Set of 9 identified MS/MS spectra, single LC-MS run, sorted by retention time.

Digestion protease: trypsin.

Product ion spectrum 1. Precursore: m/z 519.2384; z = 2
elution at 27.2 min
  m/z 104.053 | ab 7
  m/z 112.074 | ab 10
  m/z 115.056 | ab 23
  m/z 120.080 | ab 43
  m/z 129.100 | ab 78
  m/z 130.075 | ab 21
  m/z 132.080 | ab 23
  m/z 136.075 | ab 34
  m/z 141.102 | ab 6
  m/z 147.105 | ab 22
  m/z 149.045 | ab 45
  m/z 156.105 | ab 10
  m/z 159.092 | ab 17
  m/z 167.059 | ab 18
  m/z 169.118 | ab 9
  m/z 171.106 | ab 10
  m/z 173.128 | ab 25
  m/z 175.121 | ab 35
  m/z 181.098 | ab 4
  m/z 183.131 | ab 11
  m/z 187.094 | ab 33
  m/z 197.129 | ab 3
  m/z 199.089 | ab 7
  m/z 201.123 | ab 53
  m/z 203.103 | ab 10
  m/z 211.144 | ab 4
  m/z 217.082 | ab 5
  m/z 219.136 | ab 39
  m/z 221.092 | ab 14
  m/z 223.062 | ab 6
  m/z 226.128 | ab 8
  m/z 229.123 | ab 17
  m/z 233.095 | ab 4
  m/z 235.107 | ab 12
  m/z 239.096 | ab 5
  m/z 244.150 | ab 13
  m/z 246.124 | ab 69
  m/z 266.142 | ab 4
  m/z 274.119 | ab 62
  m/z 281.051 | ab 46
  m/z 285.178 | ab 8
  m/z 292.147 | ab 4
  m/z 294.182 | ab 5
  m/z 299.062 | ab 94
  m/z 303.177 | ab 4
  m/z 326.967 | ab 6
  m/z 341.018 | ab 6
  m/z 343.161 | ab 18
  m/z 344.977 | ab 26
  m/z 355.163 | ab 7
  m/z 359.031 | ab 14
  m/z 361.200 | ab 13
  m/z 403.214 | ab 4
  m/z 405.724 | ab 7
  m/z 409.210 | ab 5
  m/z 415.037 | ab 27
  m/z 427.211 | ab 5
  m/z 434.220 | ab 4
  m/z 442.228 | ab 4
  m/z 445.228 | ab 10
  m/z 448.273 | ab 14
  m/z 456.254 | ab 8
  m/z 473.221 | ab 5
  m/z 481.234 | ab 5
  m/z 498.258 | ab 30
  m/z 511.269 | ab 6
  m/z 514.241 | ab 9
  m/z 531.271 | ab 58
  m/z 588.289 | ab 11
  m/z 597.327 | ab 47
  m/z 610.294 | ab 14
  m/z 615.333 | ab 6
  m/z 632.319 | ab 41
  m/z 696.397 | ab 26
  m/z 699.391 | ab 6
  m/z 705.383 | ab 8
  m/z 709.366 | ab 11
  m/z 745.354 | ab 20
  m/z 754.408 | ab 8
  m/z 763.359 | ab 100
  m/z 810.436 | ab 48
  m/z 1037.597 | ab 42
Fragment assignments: 175.12: y1 +R, 303.18: y3 +GA, 434.22: y4 +M, 531.27: y5 +P, 266.14: y5^2, 632.32: y6 +T, 763.36: y7 +M, 274.12: b2 +SW, 514.24: y5-NH3, 745.35: y7-H2O, 246.12: a2, 104.05: M immonium, 159.09: W immonium
Rank 1: SWMTPMGAR isolated at M+1
Probability correct: 99%

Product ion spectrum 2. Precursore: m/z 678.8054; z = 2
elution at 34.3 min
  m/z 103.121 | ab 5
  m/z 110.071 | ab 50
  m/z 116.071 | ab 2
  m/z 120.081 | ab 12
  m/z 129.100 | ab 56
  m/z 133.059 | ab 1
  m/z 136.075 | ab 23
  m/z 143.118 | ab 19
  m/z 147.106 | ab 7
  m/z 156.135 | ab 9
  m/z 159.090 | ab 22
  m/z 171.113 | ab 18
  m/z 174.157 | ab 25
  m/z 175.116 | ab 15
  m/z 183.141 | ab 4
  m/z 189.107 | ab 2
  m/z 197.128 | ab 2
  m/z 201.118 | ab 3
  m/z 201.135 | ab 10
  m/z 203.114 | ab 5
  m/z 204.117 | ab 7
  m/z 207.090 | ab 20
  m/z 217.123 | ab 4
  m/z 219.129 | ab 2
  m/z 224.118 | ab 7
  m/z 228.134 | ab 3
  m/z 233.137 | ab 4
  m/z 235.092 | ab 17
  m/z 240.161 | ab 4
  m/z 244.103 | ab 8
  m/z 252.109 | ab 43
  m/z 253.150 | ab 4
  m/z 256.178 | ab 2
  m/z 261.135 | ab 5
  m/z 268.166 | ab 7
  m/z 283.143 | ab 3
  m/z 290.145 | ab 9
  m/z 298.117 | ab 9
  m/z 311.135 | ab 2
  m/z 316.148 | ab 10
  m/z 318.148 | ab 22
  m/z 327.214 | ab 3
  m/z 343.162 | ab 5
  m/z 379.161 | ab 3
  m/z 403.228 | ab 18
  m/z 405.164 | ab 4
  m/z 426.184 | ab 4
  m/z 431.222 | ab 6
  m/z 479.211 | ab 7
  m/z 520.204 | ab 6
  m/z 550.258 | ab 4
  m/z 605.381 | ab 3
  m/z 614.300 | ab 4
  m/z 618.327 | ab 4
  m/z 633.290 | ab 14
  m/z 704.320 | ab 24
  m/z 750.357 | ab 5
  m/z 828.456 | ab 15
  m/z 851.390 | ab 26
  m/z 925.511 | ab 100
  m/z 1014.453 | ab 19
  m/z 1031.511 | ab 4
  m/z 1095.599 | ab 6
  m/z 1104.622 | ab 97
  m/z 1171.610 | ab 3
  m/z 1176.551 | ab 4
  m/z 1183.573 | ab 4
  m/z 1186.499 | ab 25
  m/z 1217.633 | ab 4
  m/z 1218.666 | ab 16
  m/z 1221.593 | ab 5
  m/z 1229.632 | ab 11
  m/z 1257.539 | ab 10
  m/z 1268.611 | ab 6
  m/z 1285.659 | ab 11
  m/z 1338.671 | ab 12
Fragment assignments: 175.12: y1 +R, 290.15: y2 +D, 520.20: y4 +DD, 633.29: y5 +L, 704.32: y6 +A, 851.39: y7 +F, 1014.45: y8 +Y, 1186.50: y10 +GD, 1257.54: y11 +A, 171.11: b2 +VA, 228.13: b3 +G, 343.16: b4 +D, 143.12: a2, 120.08: F immonium, 136.08: Y immonium
Rank 1: VAGDYFALDDDR
Probability correct: 99%

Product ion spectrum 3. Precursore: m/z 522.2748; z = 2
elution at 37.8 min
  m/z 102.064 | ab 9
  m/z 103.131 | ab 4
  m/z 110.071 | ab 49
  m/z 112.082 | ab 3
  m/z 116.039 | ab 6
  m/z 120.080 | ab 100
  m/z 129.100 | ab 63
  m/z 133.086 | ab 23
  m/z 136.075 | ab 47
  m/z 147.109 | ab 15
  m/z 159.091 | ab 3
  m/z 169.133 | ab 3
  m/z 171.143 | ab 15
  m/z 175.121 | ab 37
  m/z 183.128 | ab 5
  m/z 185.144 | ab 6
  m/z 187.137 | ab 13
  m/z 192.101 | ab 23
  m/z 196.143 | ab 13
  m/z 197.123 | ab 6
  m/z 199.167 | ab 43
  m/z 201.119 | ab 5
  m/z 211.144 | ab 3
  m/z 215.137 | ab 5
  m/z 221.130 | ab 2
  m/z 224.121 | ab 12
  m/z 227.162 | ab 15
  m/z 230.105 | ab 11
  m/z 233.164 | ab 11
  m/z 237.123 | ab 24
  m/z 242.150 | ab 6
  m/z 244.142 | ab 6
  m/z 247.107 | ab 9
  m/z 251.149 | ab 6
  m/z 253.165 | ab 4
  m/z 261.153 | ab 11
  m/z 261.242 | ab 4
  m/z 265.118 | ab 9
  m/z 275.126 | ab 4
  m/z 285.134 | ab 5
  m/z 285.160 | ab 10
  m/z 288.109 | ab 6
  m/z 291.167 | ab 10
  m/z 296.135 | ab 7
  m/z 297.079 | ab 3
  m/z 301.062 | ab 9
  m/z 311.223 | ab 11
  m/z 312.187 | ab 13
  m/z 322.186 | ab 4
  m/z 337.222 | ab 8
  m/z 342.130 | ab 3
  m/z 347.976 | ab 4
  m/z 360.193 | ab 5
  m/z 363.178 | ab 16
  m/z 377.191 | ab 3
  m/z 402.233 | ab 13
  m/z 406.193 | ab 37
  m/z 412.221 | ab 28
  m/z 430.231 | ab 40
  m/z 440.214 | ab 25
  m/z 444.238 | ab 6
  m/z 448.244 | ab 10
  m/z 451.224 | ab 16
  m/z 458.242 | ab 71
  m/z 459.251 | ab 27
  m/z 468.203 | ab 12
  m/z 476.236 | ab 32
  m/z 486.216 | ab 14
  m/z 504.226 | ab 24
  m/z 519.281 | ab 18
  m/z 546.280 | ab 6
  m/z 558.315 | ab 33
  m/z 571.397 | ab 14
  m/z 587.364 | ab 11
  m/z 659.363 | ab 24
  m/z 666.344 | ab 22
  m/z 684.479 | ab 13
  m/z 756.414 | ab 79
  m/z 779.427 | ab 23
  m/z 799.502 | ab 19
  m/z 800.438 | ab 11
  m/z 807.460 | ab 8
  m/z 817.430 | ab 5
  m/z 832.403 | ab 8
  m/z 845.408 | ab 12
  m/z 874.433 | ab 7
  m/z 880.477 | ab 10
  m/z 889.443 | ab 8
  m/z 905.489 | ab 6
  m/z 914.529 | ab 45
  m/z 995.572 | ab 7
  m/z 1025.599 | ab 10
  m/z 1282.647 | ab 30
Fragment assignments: 291.17: y3 +GSK, 406.19: y4 +N(+0.98), 519.28: y5 +I, 666.34: y6 +F, 779.43: y7 +L, 880.48: y8 +T, 265.12: b2 +YT, 247.11: b2-H2O, 360.19: b3-H2O, 237.12: a2, 120.08: F immonium, 136.08: Y immonium
Rank 1: YTLFIN(+0.98)GSK
Probability correct: 95%

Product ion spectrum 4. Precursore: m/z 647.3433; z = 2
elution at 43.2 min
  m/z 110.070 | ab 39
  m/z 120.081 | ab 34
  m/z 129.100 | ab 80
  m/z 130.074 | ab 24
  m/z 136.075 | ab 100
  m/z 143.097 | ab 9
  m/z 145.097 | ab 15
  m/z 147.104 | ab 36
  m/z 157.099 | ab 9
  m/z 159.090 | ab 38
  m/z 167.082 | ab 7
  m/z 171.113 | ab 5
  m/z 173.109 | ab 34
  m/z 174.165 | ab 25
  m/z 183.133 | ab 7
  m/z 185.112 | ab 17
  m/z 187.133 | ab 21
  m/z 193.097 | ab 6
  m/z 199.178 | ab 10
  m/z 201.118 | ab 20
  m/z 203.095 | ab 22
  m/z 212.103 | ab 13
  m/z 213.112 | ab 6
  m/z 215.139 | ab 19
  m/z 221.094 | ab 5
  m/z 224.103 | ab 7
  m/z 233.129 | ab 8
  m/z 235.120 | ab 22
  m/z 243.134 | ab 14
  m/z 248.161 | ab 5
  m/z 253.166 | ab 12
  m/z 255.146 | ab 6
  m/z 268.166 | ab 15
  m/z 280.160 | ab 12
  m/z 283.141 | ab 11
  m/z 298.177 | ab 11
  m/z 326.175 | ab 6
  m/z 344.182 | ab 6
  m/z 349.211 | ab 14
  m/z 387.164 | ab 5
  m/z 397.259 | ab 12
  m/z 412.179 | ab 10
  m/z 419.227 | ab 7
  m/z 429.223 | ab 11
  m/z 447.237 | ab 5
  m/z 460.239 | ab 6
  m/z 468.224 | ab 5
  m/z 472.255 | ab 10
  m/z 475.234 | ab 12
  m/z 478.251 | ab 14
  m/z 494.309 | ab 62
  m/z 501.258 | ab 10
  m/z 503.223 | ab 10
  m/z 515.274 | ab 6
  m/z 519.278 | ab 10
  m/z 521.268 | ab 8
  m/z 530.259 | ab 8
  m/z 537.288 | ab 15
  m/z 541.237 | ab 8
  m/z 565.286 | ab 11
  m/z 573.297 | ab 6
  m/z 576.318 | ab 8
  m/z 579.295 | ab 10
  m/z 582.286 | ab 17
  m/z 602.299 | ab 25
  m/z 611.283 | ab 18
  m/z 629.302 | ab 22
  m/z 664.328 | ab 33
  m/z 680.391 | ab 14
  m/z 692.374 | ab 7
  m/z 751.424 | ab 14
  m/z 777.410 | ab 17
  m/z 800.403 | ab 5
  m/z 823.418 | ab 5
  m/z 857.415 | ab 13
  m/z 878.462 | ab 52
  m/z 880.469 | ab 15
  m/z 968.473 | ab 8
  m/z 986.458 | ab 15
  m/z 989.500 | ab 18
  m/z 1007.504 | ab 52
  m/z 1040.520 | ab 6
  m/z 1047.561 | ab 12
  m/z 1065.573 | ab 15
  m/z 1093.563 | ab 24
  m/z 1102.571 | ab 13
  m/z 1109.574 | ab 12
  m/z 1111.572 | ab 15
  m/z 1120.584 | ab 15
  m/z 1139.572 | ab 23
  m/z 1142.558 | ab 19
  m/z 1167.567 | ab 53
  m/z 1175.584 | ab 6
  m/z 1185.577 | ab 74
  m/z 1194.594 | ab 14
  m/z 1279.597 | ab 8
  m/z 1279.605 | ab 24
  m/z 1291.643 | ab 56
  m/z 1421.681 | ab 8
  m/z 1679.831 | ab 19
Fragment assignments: 248.16: y2 +TK, 349.21: y3 +T, 478.25: y4 +E, 664.33: y5 +W, 777.41: y6 +L, 878.46: y7 +T, 1007.50: y8 +E, 1120.58: y9 +I, 460.24: y4-H2O, 989.50: y8-H2O, 1102.57: y9-H2O, 268.17: b3-H2O, 145.10: a2, 159.09: W immonium
Rank 1: ATIETLWETTK isolated at M+1
Probability correct: 99%

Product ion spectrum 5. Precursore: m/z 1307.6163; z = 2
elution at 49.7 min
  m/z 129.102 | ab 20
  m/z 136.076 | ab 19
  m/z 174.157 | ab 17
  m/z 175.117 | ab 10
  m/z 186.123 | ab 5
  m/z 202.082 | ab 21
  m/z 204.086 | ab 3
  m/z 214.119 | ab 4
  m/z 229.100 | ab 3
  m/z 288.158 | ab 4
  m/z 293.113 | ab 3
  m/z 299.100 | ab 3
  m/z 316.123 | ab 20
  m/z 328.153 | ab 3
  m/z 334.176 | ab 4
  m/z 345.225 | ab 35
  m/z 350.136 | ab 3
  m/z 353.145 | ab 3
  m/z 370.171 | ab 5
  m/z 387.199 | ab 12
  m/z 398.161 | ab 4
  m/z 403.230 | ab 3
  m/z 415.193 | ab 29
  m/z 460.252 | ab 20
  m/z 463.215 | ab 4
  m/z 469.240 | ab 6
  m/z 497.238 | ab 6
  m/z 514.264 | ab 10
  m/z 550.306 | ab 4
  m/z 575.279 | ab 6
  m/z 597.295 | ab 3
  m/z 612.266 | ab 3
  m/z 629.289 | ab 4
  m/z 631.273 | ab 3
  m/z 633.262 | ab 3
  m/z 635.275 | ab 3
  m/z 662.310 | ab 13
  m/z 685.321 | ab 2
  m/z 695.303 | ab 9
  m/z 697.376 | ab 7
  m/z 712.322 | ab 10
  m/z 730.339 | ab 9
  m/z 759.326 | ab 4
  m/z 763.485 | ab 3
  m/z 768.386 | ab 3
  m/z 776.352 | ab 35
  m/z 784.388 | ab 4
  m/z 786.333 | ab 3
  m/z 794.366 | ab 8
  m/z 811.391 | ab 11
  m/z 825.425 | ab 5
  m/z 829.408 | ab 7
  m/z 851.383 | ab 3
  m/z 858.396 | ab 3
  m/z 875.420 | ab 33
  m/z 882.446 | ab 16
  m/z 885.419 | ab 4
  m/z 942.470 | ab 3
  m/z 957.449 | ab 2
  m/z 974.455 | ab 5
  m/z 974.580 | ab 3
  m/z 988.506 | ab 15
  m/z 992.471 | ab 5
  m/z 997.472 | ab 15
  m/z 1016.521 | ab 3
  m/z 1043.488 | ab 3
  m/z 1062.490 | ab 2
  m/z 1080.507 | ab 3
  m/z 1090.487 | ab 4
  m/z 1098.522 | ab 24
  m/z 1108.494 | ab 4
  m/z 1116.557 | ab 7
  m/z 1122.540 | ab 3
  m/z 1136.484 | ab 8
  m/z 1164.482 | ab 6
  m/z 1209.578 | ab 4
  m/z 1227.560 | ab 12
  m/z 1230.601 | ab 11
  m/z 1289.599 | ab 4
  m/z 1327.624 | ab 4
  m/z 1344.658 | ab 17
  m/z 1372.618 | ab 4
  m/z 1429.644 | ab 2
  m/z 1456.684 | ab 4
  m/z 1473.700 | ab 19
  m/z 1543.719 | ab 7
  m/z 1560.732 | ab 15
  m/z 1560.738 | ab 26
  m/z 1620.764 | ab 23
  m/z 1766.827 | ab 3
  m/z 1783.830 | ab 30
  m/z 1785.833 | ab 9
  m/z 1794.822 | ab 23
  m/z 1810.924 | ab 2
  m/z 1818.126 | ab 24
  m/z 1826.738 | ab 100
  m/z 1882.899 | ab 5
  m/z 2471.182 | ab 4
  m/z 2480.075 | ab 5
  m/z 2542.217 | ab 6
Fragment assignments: 175.12: y1 +R, 345.23: y3 +GL, 460.25: y4 +N(+0.98), 575.28: y5 +D, 662.31: y6 +S, 776.35: y7 +N, 875.42: y8 +V, 988.51: y9 +I, 1116.56: y10 +Q, 1230.60: y11 +N, 1344.66: y12 +N, 1473.70: y13 +E, 1620.76: y14 +F, 1783.83: y15 +Y, 1882.90: y16 +V, 202.08: b2 +SN, 316.12: b3 +N, 415.19: b4 +V, 514.26: b5 +V, 629.29: b6 +D, 730.34: b7 +T, 829.41: b8 +V, 992.47: b9 +Y, 759.33: y7-NH3, 858.40: y8-NH3, 1327.62: y12-NH3, 1456.68: y13-NH3, 299.10: b3-NH3, 398.16: b4-NH3, 497.24: b5-NH3, 612.27: b6-NH3, 712.32: b7-H2O, 811.39: b8-H2O, 974.46: b9-H2O, 387.20: a4, 186.12: internal NV-CO, 214.12: internal NV, 136.08: Y immonium
Rank 1: SNNVVDTVYFENNQIVNSDN(+0.98)GLR isolated at M+2
Probability correct: 85%

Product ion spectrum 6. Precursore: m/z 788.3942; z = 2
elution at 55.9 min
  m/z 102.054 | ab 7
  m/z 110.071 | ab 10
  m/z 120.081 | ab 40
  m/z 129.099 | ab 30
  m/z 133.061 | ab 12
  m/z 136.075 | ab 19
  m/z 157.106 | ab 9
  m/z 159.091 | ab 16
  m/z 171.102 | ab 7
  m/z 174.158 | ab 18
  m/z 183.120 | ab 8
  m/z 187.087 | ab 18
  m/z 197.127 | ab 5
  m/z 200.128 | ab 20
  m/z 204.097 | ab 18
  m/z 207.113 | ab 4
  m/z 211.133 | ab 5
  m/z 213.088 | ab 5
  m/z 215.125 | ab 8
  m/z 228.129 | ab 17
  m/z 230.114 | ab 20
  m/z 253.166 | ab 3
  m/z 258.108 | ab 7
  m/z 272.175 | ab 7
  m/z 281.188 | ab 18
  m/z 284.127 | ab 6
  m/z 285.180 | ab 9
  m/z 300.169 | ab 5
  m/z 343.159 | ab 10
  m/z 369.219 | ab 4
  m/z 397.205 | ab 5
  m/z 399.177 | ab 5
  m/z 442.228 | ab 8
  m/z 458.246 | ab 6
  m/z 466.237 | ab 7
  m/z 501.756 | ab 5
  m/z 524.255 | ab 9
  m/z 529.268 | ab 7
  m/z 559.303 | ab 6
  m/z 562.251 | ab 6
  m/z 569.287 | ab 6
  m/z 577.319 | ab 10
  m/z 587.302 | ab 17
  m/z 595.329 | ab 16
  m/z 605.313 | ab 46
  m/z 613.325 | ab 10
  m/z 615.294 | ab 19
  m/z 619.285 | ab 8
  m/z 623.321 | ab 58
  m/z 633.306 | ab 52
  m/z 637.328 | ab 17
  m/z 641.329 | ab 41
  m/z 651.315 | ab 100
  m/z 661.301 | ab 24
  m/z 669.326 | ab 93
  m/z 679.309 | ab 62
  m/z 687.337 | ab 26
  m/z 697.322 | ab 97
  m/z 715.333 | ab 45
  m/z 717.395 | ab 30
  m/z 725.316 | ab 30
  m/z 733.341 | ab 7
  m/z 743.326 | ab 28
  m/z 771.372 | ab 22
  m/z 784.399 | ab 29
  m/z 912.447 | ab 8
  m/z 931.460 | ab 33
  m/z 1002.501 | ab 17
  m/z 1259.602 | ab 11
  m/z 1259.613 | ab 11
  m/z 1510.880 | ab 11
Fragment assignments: 133.06: y1 +N, 204.10: y2 +A, 637.33: b6, 784.40: b7 +F, 931.46: b8 +F, 466.24: b8^2, 1002.50: b9 +A, 501.76: b9^2, 1259.60: b11 +QE, 102.05: E immonium, 110.07: H immonium, 120.08: F immonium
Rank 1: VHDTALFFAQELAN
Probability correct: 90%

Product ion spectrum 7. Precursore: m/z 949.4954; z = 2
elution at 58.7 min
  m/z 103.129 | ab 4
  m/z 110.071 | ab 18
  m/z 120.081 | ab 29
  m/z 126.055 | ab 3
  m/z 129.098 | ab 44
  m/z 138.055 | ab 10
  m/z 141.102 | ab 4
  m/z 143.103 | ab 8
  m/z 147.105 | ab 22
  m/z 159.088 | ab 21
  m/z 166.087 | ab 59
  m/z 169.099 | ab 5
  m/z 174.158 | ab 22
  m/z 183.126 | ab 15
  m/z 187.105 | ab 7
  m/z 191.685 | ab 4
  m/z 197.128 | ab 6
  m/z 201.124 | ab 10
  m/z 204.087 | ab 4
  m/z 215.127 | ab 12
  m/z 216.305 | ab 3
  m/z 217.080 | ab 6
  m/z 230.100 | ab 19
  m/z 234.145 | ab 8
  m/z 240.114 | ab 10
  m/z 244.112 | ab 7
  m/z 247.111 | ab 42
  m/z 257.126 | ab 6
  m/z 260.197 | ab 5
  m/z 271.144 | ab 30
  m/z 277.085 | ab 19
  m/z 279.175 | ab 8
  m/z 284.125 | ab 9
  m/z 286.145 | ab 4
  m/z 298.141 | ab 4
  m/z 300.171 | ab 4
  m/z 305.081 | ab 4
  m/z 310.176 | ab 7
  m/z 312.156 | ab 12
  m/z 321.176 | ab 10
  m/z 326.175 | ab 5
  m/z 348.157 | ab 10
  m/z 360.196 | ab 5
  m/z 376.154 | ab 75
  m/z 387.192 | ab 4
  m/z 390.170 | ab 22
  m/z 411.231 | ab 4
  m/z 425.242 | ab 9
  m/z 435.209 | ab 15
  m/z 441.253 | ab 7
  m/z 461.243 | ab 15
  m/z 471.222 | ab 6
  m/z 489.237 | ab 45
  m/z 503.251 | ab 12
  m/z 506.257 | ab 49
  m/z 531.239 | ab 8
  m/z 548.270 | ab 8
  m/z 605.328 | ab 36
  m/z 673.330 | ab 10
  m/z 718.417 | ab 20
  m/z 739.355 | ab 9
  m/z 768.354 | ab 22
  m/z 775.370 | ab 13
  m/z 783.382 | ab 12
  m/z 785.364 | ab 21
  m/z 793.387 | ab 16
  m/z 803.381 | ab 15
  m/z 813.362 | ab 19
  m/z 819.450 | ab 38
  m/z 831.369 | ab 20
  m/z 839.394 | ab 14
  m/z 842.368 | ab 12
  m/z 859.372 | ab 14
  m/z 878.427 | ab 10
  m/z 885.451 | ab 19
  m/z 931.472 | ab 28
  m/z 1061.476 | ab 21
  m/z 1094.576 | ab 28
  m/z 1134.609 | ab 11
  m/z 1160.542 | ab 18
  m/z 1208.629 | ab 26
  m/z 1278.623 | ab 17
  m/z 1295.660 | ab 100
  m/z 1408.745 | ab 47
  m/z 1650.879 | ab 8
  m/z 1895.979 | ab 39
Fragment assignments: 234.15: y2 +SK, 321.18: y3 +S, 506.26: y5 +AN, 605.33: y6 +V, 718.42: y7 +L, 819.45: y8 +T, 1094.58: y10 +FQ, 1208.63: y11 +N, 1295.66: y12 +S, 1408.75: y13 +L, 1650.88: y15 +EL, 247.11: b2 +VM(+15.99), 376.15: b3 +E, 489.24: b4 +L, 1278.62: y12-NH3, 312.16: b3-CH4SO, 425.24: b4-CH4SO, 471.22: b4-H2O, 348.16: a3, 461.24: a4, 390.17: internal M(+15.99)EL, 503.25: internal M(+15.99)ELL, 120.08: F immonium
Rank 1: VM(+15.99)ELLSNFQTLVANSSK isolated at M+1
Probability correct: 99%

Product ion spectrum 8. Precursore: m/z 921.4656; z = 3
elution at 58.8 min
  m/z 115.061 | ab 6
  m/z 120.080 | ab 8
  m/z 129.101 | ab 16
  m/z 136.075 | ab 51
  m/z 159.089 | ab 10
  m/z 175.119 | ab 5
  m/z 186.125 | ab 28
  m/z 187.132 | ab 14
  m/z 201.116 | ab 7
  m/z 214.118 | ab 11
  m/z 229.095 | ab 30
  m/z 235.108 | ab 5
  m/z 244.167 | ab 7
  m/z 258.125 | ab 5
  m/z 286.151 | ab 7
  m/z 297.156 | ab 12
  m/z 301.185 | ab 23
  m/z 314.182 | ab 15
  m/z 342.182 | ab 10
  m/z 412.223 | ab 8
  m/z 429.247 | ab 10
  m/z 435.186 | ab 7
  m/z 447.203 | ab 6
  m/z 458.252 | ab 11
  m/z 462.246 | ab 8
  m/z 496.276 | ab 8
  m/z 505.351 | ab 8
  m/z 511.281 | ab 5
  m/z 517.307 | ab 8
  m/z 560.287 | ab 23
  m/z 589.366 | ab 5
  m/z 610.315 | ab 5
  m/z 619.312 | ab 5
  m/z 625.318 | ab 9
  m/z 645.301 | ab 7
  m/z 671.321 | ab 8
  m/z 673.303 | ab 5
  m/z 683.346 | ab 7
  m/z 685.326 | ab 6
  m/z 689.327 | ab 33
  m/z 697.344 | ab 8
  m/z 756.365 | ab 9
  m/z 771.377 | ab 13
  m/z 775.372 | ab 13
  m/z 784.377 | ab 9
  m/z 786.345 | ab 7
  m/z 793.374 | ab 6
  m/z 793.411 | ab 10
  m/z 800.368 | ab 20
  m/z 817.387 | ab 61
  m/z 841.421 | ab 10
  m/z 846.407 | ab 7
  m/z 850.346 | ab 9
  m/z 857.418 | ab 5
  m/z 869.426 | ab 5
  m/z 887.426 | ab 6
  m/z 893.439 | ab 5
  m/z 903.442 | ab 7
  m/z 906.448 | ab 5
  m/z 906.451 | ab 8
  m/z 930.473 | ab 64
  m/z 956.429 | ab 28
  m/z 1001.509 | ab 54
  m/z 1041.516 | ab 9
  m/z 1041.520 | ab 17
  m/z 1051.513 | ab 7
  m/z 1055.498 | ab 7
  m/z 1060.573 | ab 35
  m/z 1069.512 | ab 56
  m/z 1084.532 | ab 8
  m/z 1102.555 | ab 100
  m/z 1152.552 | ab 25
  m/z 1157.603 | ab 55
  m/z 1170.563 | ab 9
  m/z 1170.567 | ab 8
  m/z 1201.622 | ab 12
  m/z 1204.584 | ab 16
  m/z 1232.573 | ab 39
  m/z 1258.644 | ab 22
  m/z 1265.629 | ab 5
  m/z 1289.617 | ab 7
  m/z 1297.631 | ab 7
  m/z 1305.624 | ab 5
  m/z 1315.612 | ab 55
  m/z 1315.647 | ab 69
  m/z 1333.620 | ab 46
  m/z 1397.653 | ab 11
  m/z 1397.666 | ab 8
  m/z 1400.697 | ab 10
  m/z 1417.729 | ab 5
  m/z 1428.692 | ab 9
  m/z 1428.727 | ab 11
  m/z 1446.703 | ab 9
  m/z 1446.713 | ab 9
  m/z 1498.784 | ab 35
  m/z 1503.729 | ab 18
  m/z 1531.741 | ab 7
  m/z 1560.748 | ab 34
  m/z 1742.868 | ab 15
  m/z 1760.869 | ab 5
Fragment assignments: 244.17: y2 +PK, 301.19: y3 +G, 429.25: y4 +Q, 689.33: y6 +EM, 817.39: y7 +Q, 930.47: y8 +I, 1001.51: y9 +A, 1102.56: y10 +T, 1201.62: y11 +V, 1258.64: y12 +G, 447.20: b3 +YPW, 560.29: b4 +L, 784.38: b6 +SH, 956.43: b8 +GD, 1069.51: b9 +L, 1232.57: b10 +Y, 1333.62: b11 +T, 1446.70: b12 +L, 1503.73: b13 +G, 1560.75: b14 +G, 1760.87: b16 +VT, 129.10: y1-H2O, 412.22: y4-NH3, 671.32: y6-H2O, 800.37: y7-NH3, 1315.61: b11-H2O, 1428.69: b12-H2O, 1742.87: b16-H2O, 1041.52: a9, 1204.58: a10, 1305.62: a11, 214.12: internal GGV, 136.08: Y immonium, 159.09: W immonium
Rank 1: YPWLSHGDLYTLGGVTAIQEMQGPK isolated at M+1
Probability correct: 99%

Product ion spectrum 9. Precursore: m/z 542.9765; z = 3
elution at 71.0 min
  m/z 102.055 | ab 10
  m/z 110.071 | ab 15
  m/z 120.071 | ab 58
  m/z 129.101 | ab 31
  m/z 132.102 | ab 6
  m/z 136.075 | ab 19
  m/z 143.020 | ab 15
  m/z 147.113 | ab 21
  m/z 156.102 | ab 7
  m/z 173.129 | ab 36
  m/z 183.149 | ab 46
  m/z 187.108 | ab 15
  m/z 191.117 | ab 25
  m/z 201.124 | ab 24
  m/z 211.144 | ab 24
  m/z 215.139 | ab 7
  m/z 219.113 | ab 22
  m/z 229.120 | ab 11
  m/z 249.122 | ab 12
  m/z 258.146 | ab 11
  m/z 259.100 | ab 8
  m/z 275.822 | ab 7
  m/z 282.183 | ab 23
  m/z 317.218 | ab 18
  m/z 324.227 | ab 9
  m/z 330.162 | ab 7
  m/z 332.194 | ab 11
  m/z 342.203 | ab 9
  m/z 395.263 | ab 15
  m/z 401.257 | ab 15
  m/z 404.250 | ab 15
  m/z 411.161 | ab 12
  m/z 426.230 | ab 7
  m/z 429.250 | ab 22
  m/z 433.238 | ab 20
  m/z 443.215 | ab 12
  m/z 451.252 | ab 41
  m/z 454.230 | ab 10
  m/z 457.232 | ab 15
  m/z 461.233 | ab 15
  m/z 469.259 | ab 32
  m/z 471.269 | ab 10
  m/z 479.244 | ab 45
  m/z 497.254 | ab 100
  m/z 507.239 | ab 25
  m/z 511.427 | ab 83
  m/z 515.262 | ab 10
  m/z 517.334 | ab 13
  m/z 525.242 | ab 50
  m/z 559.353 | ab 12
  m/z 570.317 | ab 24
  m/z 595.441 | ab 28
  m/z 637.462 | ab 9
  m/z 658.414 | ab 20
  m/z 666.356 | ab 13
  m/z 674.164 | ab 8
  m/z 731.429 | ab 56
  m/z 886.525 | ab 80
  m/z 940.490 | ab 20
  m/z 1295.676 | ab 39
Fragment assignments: 147.11: y1 +K, 317.22: y3 +GI, 404.25: y4 +S, 517.33: y5 +I, 731.43: y7 +DV, 201.12: b2 +SL, 258.15: b3 +G, 129.10: y1-H2O, 454.23: b5-NH3, 173.13: a2
Rank 1: SLGNVVDPLDVISGIK isolated at M+1
Probability correct: 99%